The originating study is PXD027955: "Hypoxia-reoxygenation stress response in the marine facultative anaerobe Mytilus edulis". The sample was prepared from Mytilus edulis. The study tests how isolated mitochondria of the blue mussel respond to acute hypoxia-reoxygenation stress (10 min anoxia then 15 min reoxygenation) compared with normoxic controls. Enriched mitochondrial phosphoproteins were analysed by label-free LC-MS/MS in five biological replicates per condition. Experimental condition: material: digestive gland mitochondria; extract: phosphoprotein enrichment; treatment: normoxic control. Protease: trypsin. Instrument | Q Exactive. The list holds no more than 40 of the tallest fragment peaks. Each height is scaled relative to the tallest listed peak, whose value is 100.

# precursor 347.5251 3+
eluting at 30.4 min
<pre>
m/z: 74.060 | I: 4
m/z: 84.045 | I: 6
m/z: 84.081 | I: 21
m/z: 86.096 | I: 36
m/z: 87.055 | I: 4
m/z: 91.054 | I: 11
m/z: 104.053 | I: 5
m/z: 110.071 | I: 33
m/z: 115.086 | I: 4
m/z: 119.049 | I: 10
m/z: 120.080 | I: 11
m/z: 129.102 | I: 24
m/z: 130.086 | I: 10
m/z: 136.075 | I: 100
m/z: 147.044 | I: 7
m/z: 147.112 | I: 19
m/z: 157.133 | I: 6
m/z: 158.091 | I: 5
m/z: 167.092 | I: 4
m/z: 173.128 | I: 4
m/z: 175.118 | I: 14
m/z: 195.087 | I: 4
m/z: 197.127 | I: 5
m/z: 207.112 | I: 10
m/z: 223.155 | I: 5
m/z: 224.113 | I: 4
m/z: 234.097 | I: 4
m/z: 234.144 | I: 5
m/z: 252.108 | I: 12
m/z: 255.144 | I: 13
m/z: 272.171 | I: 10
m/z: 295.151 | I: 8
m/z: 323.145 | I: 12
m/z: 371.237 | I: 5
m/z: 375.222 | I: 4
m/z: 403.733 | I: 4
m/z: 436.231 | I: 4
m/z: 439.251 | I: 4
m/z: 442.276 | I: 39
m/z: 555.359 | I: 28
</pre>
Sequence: YAGGHIAVPR (99%)
Precursor mass error: -2.7 ppm
Share of listed intensity explained: 66%
Backbone bonds with an ion: 8 of 9
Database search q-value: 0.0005
Order not fixed by the main ion series: G4-H5
Annotated peaks:
ion	m/z
imm L/I	86.096
imm H	110.071
imm Y	136.075
y1-NH3	158.091
int. GH-CO	167.092
y1	175.118
int. GH	195.087
int. VP	197.127
a2	207.112
int. GGH	252.108
y2-NH3	255.144
y2	272.171
int. AGGH	323.145
y3	371.237
y7++	375.222
y8++	403.733
y9++	439.251
y4	442.276
y5	555.359